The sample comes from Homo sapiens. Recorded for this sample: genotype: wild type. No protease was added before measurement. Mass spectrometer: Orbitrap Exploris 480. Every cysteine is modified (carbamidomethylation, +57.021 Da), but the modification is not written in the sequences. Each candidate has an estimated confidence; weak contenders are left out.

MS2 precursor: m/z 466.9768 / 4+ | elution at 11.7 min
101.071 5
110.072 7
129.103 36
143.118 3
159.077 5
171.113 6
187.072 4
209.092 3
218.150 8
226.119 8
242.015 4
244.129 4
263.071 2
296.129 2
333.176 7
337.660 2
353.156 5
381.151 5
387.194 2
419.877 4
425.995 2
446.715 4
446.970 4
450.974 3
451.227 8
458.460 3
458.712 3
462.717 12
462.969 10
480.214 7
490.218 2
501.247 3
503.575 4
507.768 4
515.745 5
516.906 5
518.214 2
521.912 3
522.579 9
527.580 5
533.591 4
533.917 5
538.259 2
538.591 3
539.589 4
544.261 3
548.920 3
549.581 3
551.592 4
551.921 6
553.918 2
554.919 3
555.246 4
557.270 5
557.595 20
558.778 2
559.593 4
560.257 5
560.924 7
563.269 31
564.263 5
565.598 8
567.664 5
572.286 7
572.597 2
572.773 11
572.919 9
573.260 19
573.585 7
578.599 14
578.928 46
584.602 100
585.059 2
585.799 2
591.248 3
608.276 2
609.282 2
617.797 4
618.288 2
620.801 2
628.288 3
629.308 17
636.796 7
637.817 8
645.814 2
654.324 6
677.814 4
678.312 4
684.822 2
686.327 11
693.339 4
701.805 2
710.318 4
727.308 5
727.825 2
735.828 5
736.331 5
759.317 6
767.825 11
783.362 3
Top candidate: LGEGHHRVQENQM[Oxidation]DKA (very high)
PTMs: oxidation on M13
Formula: C75H121N27O27S
Calculated mass: 1863.8646 Da
Precursor error: +7.2 ppm
Share of listed intensity explained: 40%
Bonds covered: 13 of 15
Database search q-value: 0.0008
Observed mass: 1863.878 Da
Ion assignments: 584.602 (y15^3) | 629.308 (b11^2) | 462.717 (precursor-17^4) | 686.327 (y11^2) | 462.969 (precursor-17^4 13C) | 522.579 (y13^3) | 218.150 (y2) | 565.598 (y14^3) | 110.072 (imm(H)) | 480.214 (y4) | 333.176 (y3) | 572.286 (b10^2) | 171.113 (b2) | 654.324 (y11-64^2) | 381.151 (internal-GEGH) | 101.071 (imm(Q)) | 678.312 (y11-17^2 13C) | 693.339 (b12^2) | 617.797 (y10^2) | 507.768 (b9^2) | 677.814 (y11-17^2) | 503.575 (y12^3) | 419.877 (b11^3) | 783.362 (y13^2) | 450.974 (precursor-64^4) | 143.118 (a2) | 591.248 (y5-17) | 490.218 (y8^2) | 609.282 (y10-17^2) | 608.276 (y5) | 684.822 (b12-17^2) | 296.129 (y5-17^2) | 585.799 (y10-64^2) | 620.801 (b11-17^2)